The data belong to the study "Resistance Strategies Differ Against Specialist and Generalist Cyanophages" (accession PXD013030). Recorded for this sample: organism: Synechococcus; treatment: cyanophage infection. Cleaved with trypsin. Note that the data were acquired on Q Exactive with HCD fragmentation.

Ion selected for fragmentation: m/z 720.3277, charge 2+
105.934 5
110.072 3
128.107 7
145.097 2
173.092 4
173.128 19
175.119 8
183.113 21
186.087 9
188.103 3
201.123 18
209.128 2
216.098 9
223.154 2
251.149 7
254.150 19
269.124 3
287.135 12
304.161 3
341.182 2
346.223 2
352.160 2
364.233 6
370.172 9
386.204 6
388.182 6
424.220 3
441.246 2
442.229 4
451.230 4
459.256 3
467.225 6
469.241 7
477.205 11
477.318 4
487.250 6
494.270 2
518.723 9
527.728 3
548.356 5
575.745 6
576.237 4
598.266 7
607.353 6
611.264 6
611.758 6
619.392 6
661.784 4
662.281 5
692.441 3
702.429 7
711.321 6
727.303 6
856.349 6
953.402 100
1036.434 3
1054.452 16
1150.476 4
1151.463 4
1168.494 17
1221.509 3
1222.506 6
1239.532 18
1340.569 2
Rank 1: VTANTPEEMYER, probability 99%
Chemical formula: C60H94N16O23S
Theoretical neutral mass: 1438.6398 Da
Mass error: +0.7 ppm
Intensity explained: 81%
Backbone bonds with an ion: 11 of 11
Peptide ends: one end was not made by the enzyme
Peak assignments: 145.097 -> int TA-CO | 173.092 -> int TA | 173.128 -> a2 | 175.119 -> y1 | 183.113 -> b2-H2O | 186.087 -> int AN | 188.103 -> int NT-CO | 201.123 -> b2 | 216.098 -> int NT | 254.150 -> b3-H2O | 287.135 -> y2-NH3 | 304.161 -> y2 | 386.204 -> b4 | 388.182 -> int TANT | 459.256 -> a5 | 467.225 -> y3 | 469.241 -> b5-H2O | 477.205 -> y7^2 | 487.250 -> b5 | 518.723 -> y8-H2O^2 | 527.728 -> y8^2 | 575.745 -> y9-H2O^2 | 576.237 -> y9-NH3^2 | 598.266 -> y4 | 611.264 -> y10-H2O^2 | 611.758 -> y10-NH3^2 | 661.784 -> y11-H2O^2 | 662.281 -> y11-NH3^2 | 711.321 -> p-H2O^2 | 727.303 -> y5 | 856.349 -> y6 | 953.402 -> y7 | 1036.434 -> y8-H2O | 1054.452 -> y8 | 1150.476 -> y9-H2O | 1151.463 -> y9-NH3 | 1168.494 -> y9 | 1221.509 -> y10-H2O | 1222.506 -> y10-NH3 | 1239.532 -> y10 | 1340.569 -> y11